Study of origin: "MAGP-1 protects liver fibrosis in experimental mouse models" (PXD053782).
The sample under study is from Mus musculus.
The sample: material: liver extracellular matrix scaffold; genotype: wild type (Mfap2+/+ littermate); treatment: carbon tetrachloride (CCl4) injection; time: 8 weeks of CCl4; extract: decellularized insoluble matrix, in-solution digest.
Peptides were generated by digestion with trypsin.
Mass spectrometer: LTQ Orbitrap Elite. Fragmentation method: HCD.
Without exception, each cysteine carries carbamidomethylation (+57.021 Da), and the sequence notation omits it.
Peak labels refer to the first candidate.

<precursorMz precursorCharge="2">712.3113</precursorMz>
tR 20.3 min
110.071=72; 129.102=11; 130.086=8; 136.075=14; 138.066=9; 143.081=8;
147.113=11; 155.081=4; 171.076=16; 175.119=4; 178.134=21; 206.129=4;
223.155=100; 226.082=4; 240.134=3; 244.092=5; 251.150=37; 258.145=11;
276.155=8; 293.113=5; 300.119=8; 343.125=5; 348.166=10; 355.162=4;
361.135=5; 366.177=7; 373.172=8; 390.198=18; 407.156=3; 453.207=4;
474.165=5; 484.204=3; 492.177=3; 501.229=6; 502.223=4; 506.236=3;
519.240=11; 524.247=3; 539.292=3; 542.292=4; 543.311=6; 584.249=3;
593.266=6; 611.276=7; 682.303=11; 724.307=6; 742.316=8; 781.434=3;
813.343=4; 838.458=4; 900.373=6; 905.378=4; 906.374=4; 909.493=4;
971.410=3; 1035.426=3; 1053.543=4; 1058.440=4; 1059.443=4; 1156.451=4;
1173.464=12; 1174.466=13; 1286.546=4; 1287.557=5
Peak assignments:
mz,ion
147.113,y1
276.155,y2
390.198,y3
519.240,y4
682.303,y5
813.343,y6
900.373,y7
971.410,y8
1058.440,y9
1173.464,y10
1286.546,y11
251.150,b2
366.177,b3
453.207,b4
524.247,b5
611.276,b6
742.316,b7
905.378,b8
129.102,y1-H2O
130.086,y1-NH3
258.145,y2-H2O
373.172,y3-NH3
501.229,y4-H2O
1156.451,y10-NH3
348.166,b3-H2O
506.236,b5-H2O
593.266,b6-H2O
724.307,b7-H2O
223.155,a2
244.092,internal Q[Deamidated]N
293.113,internal YQ[Deamidated]
361.135,internal DSAS
407.156,internal YQ[Deamidated]N
110.071,immonium H
136.075,immonium Y
906.374,b8 isotope
1059.443,y9 isotope
1174.466,y10 isotope
1287.557,y11 isotope
Candidates, best first:
1. HIDSASMYQ[Deamidated]NEK (98%)
PTMs: deamidation on Q9
Chemical formula: C59H90N16O23S
Precursor mass error: -0.3 ppm
Matched intensity: 77%
Backbone bonds with an ion: 11 of 11
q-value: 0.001
Source protein: Estradiol 17 beta-dehydrogenase 5 (Akr1c6, P70694)
Organism: Mus musculus
Precursor neutral mass: 1422.608 Da